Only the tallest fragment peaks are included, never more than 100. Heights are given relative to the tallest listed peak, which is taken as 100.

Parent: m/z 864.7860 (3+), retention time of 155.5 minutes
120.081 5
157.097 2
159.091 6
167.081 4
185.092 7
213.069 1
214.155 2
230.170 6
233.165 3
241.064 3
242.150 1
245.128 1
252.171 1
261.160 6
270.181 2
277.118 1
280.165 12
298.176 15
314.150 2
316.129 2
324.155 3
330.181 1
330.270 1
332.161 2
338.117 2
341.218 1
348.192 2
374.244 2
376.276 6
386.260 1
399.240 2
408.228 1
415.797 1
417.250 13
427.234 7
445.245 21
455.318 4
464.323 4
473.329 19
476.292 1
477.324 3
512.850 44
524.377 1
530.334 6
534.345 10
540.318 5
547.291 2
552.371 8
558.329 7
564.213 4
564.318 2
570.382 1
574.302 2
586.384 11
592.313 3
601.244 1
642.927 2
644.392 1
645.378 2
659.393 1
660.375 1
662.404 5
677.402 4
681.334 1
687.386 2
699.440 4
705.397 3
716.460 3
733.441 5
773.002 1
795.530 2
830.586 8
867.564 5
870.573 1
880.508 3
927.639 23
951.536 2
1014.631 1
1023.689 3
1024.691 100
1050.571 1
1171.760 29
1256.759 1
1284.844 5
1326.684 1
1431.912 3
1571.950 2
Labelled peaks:
immonium F	120.08
immonium W	159.09
a2	214.16
whole tag	230.17
b2	242.15
b3	341.22
y1	376.28
y2	477.32
y3	534.35
y4-H2O	644.39
y4-NH3	645.38
y4	662.40
b6-NH3	681.33
y5	733.44
y6	880.51
b10	1050.57
b12	1326.68
What it could be:
#1 QIVWNGPVGVFEWEAFAQGTK[TMT6plex] (prob. 0.90)
Modified residues: a TMT 6/10/11-plex tag on K21; Calculated mass: 2591.3375 Da; Matched intensity: 12%; Taxon: Felis catus; Order not fixed by the main ion series: Q1-I2, W4-V10, F11-E12, W13-A15

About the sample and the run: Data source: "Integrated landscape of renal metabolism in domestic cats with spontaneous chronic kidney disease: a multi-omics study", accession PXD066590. Source species: Felis catus. Conditions of this sample: material: kidney medulla. Digestion protease: trypsin. Which instrument? Orbitrap Fusion Lumos.